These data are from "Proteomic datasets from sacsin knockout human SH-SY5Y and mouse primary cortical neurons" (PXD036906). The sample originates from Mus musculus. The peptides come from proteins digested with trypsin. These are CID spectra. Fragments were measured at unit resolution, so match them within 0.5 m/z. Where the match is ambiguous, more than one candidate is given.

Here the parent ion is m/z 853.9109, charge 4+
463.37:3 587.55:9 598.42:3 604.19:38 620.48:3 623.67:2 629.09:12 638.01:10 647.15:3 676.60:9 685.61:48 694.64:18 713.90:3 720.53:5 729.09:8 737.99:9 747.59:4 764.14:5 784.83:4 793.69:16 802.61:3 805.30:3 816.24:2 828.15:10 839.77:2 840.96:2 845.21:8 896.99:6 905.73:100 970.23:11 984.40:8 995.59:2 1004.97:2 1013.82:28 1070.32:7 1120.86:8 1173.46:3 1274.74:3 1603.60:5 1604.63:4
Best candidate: [+229.1629]-VENDENNETLSEPGESSK[+229.1629]EENC[+57.0215]SK[+229.1629] (prob. 99%)
Modifications: a TMT 6/10/11-plex tag on the N-terminus, a TMT 6/10/11-plex tag on K18, carbamidomethylation on C22 and a TMT 6/10/11-plex tag on K24
Formula: C130[13C]12H229N34[15N]3O57S
Backbone bonds with an ion: 9 of 23
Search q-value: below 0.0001
Organism: Mus musculus
Measured neutral mass: 3411.614 Da
Order not fixed by the main ion series: V1-E5, N6-E8, P13-E15, S16-K18, E19-C22, S23-K24
Identified fragments: {"y2": 463.37, "b8^2": 587.55, "y12^3": 604.19, "b9^2": 638.01, "y13^3": 647.15, "b10^2": 694.64, "y15^3": 713.90, "b11^2": 737.99, "y16^3": 747.59, "y9^2": 764.14, "b12-H2O^2": 793.69, "b12^2": 802.61, "b5": 816.24, "y12^2": 905.73, "y13^2": 970.23, "y6": 995.59, "y14^2": 1013.82, "y15^2": 1070.32, "y16^2": 1120.86, "b8": 1173.46, "b12": 1603.60, "b12 iso1": 1604.63}